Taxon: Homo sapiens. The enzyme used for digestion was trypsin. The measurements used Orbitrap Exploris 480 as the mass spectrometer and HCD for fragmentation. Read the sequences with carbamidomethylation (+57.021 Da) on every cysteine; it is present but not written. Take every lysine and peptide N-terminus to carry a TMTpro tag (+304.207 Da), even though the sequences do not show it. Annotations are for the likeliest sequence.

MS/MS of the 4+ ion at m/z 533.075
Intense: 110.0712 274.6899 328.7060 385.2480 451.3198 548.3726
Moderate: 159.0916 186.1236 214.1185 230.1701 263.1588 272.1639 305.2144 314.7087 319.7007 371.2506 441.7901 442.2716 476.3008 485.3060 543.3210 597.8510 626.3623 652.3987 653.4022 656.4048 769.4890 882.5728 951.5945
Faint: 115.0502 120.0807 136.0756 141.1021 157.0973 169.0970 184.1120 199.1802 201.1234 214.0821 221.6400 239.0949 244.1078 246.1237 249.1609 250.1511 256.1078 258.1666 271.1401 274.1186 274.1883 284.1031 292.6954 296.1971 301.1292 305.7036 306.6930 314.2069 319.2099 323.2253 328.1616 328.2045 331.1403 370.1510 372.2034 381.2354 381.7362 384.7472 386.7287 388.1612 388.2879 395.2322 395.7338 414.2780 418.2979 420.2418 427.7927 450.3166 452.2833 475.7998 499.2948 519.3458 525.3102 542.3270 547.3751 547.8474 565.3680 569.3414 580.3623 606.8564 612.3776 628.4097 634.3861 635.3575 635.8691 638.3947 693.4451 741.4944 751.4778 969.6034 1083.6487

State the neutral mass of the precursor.
That works out to 2128.271 Da: (m/z − 1.00728) × 4.

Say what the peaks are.
* 110.0712 = imm H
* 115.0502 = internal-GG
* 157.0973 = internal-GV
* 159.0916 = imm W
* 186.1236 = internal-VN-CO
* 201.1234 = internal-IS
* 214.1185 = internal-VN
* 221.6400 = b1²⁺
* 244.1078 = internal-WG
* 246.1237 = internal-SW-CO
* 256.1078 = internal-SW-H2O
* 263.1588 = b2-H2O²⁺
* 271.1401 = internal-GVN
* 272.1639 = b2²⁺
* 274.1186 = internal-SW
* 274.6899 = y2²⁺
* 296.1971 = internal-IIS-H2O
* 301.1292 = internal-WGG
* 305.2144 = cleaved tag
* 314.2069 = internal-IIS
* 319.7007 = b3-H2O²⁺
* 328.1616 = internal-GGVN
* 328.7060 = b3²⁺
* 331.1403 = internal-SWG
* 385.2480 = b4²⁺
* 388.1612 = internal-SWGG
* 414.2780 = a1
* 441.7901 = b5²⁺
* 442.2716 = b1
* 451.3198 = y1
* 476.3008 = b6-H2O²⁺
* 485.3060 = b6²⁺
* 525.3102 = b2-H2O
* 543.3210 = b2
* 548.3726 = y2
* 569.3414 = b7-H2O²⁺
* 597.8510 = b8-H2O²⁺
* 606.8564 = b8²⁺
* 626.3623 = b9-H2O²⁺
* 628.4097 = a3
* 638.3947 = b3-H2O
* 656.4048 = b3
* 741.4944 = a4
* 751.4778 = b4-H2O
* 769.4890 = b4
* 882.5728 = b5
* 951.5945 = b6-H2O
* 969.6034 = b6

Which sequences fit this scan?
  HTIIISWGGVNVPK (0.99)

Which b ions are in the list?
b1, b2, b3, b4, b5, b6 and b8.

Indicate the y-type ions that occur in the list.
y1 and y2.